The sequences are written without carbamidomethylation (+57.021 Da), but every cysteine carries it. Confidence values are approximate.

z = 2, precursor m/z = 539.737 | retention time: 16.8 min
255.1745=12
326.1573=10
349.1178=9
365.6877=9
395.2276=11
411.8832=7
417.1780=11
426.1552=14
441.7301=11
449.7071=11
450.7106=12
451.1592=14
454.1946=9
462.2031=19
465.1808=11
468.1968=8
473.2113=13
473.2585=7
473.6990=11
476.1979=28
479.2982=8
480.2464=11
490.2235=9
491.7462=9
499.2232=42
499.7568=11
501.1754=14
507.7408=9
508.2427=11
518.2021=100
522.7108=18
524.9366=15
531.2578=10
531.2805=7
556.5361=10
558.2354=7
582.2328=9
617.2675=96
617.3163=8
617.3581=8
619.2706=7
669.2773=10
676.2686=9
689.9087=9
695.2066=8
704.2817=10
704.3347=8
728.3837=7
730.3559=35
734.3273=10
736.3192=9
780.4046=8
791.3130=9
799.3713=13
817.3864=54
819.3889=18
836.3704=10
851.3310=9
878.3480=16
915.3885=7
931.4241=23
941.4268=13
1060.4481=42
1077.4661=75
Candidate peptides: {"M[Oxidation]NSIVY[Phospho]QK": "99%"}
Elemental formula: C43H72N11O17PS; Theoretical neutral mass: 1077.4566 Da; Matched intensity: 36%; Bonds covered: 5 of 7; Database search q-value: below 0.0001; Protein match: Protein PRRC2C (PRRC2C, Q9Y520); Location: 2702-2709; Observed mass: 1077.459 Da; Stretches of unproven order: Y6-K8
Annotated peaks: y3 518.2021 | y4 617.2675 | y5 730.3559 | y6 817.3864 | y7 931.4241 | b3 349.1178 | b4 462.2031 | y3-NH3 501.1754 | y6-H2O 799.3713 | precursor-CH4SO++ 507.7408 | precursor-CH4SO++ M+1 508.2427

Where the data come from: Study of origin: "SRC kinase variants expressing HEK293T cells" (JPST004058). The sample analysed here came from Homo sapiens. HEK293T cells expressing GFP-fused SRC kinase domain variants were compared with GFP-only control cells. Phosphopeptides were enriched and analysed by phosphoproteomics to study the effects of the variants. Recorded for this sample: strain: HEK293T; material: cell lysate; extract: TiO2 phosphopeptide enrichment. The peptides come from proteins digested with trypsin.